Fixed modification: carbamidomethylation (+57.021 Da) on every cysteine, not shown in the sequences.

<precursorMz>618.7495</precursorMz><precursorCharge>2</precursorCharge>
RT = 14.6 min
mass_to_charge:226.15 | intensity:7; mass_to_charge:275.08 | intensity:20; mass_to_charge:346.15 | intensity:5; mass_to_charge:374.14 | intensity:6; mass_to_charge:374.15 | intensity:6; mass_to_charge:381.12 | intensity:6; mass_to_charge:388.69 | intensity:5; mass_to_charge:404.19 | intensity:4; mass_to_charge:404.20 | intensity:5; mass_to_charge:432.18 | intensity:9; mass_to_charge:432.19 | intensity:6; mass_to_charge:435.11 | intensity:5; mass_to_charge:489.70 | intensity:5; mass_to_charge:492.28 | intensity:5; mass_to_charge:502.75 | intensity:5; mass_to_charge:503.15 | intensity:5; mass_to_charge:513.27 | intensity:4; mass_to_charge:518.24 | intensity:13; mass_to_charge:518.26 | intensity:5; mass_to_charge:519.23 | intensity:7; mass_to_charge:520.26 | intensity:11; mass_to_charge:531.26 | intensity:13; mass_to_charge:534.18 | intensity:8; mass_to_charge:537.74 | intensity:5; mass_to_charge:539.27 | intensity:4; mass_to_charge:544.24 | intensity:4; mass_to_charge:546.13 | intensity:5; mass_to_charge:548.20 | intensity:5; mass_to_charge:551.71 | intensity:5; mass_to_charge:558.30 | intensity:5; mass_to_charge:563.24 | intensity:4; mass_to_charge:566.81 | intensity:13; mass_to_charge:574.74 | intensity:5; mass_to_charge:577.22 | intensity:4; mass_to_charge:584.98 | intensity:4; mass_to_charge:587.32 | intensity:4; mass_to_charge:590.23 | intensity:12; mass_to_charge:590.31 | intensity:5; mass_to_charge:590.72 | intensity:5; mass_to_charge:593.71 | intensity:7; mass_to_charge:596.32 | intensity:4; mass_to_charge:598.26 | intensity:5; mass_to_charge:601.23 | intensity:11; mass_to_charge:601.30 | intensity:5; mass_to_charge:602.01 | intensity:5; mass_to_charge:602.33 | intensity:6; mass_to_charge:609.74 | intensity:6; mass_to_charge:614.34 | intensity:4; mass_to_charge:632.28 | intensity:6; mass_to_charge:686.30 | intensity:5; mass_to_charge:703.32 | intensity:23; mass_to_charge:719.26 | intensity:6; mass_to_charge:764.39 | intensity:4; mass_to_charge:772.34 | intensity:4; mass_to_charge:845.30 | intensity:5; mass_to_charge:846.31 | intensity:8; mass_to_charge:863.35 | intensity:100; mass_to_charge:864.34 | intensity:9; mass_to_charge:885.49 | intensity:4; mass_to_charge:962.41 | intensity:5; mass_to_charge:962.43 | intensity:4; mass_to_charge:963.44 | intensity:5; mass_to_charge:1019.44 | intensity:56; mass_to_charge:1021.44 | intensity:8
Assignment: GCGVCANNCPK [99%]
Calculated mass: 1235.4845 Da
Mass error: -0.1 ppm
Bonds covered: 8 of 10
From protein: Ion-translocating oxidoreductase complex subunit B (NEF87_002420, A0ABY6HRK4)
Precursor neutral mass: 1235.484 Da
Fragment ions: {"275.08": "b3", "374.15": "b4", "404.20": "y3", "432.18": "y7^2", "518.24": "y4", "534.18": "b5", "590.23": "y10^2", "609.74": "precursor-18^2", "632.28": "y5", "686.30": "y6-17", "703.32": "y6", "719.26": "b7", "846.31": "y7-17", "863.35": "y7", "962.41": "y8", "1019.44": "y9"}

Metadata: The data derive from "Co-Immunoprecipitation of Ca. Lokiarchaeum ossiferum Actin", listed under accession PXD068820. Sample species: Candidatus Lokiarchaeum ossiferum. The sample: material: formaldehyde-crosslinked cell lysate; treatment: anti-Lokiactin antibody pull-down; extract: immunoprecipitation, on-bead digest. Digestion: trypsin. Acquisition instrument: timsTOF HT.